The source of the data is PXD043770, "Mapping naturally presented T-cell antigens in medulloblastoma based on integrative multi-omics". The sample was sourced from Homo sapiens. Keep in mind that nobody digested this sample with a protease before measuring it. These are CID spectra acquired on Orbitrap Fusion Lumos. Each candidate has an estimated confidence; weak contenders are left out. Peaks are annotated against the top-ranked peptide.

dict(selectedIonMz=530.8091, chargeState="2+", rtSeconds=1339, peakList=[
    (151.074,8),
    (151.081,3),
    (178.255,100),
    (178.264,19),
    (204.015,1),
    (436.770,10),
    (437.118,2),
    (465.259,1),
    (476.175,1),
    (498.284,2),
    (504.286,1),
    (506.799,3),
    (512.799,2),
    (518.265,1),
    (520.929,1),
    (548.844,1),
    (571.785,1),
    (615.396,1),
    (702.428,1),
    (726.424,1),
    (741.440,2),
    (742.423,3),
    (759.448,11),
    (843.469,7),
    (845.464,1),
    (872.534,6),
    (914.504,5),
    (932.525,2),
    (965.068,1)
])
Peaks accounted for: 436.770 y8^2+ | 615.396 y5 | 702.428 y6 | 741.440 y7-18 | 742.423 y7-17 | 759.448 y7 | 843.469 b8 | 872.534 y8 | 914.504 b9
Ranked matches:
#1 STIGSRLQAK	0.99
Elemental formula: C44H81N15O15 | Theoretical neutral mass: 1059.6037 Da | Intensity explained: 24% | Backbone bonds with an ion: 6 of 9 | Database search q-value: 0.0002 | From protein: Auxilin (DNAJC6, O75061) | Species: Homo sapiens